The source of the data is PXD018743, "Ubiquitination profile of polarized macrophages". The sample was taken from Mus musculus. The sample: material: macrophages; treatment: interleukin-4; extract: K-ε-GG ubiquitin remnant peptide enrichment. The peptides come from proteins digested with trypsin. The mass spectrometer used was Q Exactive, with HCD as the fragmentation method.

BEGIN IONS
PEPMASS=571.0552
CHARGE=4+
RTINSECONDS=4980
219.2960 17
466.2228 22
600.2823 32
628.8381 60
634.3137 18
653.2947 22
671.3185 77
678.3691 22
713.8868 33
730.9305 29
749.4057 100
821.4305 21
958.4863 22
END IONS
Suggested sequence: C[+57.0215]PSIAAAIAAVNALHGRWFAGK, probability 0.90
Modified residues: carbamidomethylation on C1
Intensity explained: 82%
Bond coverage: 8 of 21
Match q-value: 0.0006
Taxon: Mus musculus
Observed mass: 2280.192 Da
Peak assignments: 821.43 -> y7 | 958.49 -> y8 +H | 628.84 -> y11++ +NAL | 678.37 -> y12++ +V | 713.89 -> y13++ +A | 749.41 -> y14++ +A | 600.28 -> b6 | 671.32 -> b7 +A | 653.29 -> b7-H2O